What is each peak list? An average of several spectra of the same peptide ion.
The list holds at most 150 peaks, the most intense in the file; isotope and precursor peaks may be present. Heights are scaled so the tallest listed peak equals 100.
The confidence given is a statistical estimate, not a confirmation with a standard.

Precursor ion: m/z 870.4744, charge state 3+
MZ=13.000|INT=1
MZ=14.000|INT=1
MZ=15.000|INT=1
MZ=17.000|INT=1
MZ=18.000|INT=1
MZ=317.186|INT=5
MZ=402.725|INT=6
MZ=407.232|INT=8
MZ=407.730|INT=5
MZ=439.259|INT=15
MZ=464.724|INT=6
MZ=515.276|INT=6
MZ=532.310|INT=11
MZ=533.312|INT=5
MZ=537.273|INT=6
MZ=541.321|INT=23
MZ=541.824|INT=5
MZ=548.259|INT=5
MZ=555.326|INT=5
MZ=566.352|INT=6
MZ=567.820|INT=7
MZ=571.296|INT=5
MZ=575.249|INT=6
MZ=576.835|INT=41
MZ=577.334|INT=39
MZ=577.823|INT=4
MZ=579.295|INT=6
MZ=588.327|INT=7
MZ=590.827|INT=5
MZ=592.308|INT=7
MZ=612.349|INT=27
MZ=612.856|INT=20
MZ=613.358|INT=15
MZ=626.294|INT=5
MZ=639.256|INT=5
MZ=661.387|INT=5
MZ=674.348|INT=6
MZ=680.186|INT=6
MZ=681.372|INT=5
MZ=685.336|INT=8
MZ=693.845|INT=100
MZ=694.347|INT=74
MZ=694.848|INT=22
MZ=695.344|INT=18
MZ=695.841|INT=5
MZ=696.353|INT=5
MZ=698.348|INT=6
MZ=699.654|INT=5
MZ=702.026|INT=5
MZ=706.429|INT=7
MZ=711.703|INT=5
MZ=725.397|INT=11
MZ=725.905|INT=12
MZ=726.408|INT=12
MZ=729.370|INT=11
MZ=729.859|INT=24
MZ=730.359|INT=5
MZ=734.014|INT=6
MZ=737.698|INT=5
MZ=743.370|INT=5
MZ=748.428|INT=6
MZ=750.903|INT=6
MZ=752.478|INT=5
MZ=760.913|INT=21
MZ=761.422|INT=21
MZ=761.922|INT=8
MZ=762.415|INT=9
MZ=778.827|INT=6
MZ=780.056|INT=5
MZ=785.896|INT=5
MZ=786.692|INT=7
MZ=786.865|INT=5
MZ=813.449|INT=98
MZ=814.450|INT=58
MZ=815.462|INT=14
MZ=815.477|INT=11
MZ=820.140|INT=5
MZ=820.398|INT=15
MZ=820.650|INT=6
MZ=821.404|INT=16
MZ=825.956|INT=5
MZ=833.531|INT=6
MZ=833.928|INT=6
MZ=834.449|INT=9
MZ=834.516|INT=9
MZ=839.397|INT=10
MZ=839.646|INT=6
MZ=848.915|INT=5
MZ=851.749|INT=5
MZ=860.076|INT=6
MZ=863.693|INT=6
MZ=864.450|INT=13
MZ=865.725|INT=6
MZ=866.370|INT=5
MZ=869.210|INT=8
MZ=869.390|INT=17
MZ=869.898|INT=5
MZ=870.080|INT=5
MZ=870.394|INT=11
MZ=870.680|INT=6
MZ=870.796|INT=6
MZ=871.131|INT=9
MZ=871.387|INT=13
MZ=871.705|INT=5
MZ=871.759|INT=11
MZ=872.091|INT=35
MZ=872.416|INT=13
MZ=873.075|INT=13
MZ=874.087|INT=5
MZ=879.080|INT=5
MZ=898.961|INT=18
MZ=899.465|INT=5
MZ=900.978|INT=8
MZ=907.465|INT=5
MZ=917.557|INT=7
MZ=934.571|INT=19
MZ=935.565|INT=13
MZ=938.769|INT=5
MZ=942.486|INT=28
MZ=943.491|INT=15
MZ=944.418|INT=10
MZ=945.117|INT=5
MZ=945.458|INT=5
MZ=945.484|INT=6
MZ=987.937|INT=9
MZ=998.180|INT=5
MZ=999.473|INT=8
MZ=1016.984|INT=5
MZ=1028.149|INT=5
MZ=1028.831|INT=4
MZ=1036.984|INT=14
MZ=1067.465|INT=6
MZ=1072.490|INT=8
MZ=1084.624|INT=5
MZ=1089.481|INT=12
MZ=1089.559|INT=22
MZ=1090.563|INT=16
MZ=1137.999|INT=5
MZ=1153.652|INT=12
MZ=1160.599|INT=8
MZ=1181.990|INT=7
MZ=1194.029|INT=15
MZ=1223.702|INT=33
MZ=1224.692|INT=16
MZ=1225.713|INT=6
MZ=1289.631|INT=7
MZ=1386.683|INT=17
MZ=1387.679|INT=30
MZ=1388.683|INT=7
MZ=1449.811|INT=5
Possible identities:
* KPGAVLPVATFAAPEAFEPAGSIAAAR [98%]
PTMs: none; Molecular formula: C120H189N31O34
Peaks accounted for:
* 693.845 = y14 2+
* 813.449 = y9
* 694.347 = y14 2+ isotope
* 814.450 = y9 isotope
* 576.835 = b12 2+
* 577.334 = b12 2+ isotope
* 1223.702 = b13
* 1387.679 = y14 isotope
* 942.486 = y10
* 612.349 = b13 2+
* 541.321 = b11 2+
* 694.848 = y14 2+ 2nd isotope
* 1089.559 = y11
* 760.913 = b16 2+
* 761.422 = b16 2+ isotope
* 612.856 = b13 2+ isotope
* 934.571 = b10
* 695.344 = y14 2+ 3rd isotope
* 898.961 = b18 2+
* 1386.683 = y14
* 1090.563 = y11 isotope
* 1224.692 = b13 isotope
* 943.491 = y10 isotope
* 613.358 = b13 2+ 2nd isotope
* 815.462 = y9 2nd isotope
* 935.565 = b10 isotope
* 864.450 = parent-H2O 3+
* 725.905 = b15 2+ isotope
* 726.408 = b15 2+ 2nd isotope
* 532.310 = b11-H2O 2+
* 725.397 = b15 2+
* 729.370 = y15 2+
* 815.477 = b9-H2O
* 834.449 = b17 2+
* 762.415 = b16 2+ 3rd isotope
* 407.232 = y9 2+
* 685.336 = y14-NH3 2+
* 1160.599 = y12
* 1072.490 = y11-NH3
* 761.922 = b16 2+ 2nd isotope
* 567.820 = b12-H2O 2+
* 917.557 = b10-NH3
* 1388.683 = y14 2nd isotope
* 588.327 = y6
* 1289.631 = y13
* 1225.713 = b13 2nd isotope
* 833.531 = b9
* 566.352 = b6
* 1449.811 = b15
* 317.186 = y3
* 825.956 = b17-NH3 2+
* 899.465 = b18 2+ isotope
* 571.296 = y6-NH3
* 407.730 = y9 2+ isotope
* 541.824 = b11 2+ isotope

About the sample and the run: Source organism: Zea mays. Precursor fragmentation: CID.